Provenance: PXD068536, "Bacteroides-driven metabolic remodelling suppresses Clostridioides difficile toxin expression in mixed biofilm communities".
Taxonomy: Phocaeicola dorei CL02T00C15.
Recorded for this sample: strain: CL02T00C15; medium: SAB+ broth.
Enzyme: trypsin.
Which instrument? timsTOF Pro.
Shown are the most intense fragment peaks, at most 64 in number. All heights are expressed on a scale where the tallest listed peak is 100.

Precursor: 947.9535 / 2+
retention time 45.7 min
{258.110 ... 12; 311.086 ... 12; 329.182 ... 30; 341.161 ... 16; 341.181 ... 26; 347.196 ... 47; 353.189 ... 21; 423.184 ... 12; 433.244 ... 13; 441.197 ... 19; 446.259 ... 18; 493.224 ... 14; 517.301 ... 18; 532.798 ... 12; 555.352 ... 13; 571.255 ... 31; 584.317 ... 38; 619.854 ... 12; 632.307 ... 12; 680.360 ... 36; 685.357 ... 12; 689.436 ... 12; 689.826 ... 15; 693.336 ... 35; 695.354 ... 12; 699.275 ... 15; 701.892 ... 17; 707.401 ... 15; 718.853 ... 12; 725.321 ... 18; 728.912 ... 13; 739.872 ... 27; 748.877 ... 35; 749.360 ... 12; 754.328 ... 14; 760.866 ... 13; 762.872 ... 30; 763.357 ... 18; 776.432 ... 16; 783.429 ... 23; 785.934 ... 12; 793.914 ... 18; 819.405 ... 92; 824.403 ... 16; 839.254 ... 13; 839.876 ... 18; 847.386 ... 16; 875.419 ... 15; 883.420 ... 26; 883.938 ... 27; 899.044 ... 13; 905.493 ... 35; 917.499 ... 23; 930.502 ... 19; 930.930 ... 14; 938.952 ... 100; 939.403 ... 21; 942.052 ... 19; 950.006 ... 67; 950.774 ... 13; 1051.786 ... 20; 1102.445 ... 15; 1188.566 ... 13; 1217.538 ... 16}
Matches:
#1 EQLSMNDFHLYAVEAK (firm, 99%)
Theoretical neutral mass: 1893.8931 Da
Matched peaks:
| m/z | ion |
|---|---|
| 347.196 | y3 |
| 446.259 | y4 |
| 517.301 | y5 |
| 680.360 | y6 |
| 930.502 | y8 |
| 762.872 | y13^2 |
| 819.405 | y14^2 |
| 883.420 | y15^2 |
| 258.110 | b2 |
| 1102.445 | b9 |
| 725.321 | b12^2 |
| 329.182 | y3-H2O |
| 776.432 | y7-NH3 |
| 353.189 | b3-H2O |
| 441.197 | b4-NH3 |
| 571.255 | b5-H2O |
| 938.952 | prec-H2O^2 |